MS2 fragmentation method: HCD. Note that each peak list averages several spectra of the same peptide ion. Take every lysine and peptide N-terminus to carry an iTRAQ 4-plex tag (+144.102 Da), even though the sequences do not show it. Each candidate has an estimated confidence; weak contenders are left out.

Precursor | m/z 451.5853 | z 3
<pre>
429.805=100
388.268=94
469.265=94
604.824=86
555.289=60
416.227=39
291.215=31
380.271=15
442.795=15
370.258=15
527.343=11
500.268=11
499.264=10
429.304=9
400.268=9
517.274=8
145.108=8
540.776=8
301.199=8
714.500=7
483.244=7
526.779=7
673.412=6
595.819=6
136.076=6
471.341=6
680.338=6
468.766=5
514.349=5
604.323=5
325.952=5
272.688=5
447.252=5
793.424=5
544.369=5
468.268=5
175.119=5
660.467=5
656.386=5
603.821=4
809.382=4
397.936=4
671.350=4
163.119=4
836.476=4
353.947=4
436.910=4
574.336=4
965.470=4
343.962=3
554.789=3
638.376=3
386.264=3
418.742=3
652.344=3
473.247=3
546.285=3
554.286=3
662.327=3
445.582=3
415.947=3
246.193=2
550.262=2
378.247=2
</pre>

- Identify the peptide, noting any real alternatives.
  1) VGDTYERPK, 0.99

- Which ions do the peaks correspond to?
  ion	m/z
imm Y	136.076
intact tag	145.108
y3++	272.688
y1	291.215
b2	301.199
y2-H2O	370.258
y2	388.268
b3	416.227
y5++	418.742
precursor-H2O+++	445.582
y6++	469.265
b7++	483.244
b4-H2O	499.264
b4	517.274
y7++	526.779
y3-NH3	527.343
y3	544.369
y8-H2O++	546.285
internal-TYER	550.262
y8++	555.289
a5	652.344
y4-NH3	656.386
b5-H2O	662.327
y4	673.412
b5	680.338
b6	809.382
y5	836.476

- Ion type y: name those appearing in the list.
  y1, y2, y3, y4, y5, y6, y7 and y8.

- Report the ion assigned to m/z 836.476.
  m/z 836.476 corresponds to y5, i.e. the last 5 residues (YERPK), charge 1+.

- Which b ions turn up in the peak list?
  b2, b3, b4, b5, b6 and b7.